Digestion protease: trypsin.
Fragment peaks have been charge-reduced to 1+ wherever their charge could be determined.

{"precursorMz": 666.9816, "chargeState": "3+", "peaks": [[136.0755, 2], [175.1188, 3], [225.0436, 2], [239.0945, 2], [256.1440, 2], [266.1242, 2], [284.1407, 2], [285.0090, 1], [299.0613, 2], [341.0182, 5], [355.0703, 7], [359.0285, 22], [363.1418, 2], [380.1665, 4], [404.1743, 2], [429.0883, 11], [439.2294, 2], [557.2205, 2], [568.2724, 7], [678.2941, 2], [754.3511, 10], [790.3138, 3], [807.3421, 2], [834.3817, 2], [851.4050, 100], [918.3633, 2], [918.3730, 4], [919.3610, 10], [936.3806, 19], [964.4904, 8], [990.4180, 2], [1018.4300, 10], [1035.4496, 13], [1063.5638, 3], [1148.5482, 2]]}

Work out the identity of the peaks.
175.1188: y1 +R; 439.2294: y3 +TY; 568.2724: y4 +E; 754.3511: y5 +W; 851.4050: y6 +P; 964.4904: y7 +I; 1063.5638: y8 +V; 266.1242: b2 +QH; 380.1665: b3 +N; 678.2941: b6 +PSN; 807.3421: b7 +E; 404.1743: b7++; 936.3806: b8 +E; 1035.4496: b9 +V; 834.3817: y6-NH3; 363.1418: b3-NH3; 790.3138: b7-NH3; 918.3730: b8-H2O; 919.3610: b8-NH3; 1018.4300: b9-NH3; 256.1440: int. PW-CO; 284.1407: int. PW; 557.2205: int. PSNEE; 136.0755: Y immonium

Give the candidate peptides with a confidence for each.
QHNPSNEEVIPWETYR
Confidence in the match: 99%
Could also be: none in contention

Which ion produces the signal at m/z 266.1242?
Peak m/z 266.1242 -> b2: the first 2 residues (QH), charge 1+.

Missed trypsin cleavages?
None were missed.

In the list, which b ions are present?
b2, b3, b6, b7, b8 and b9.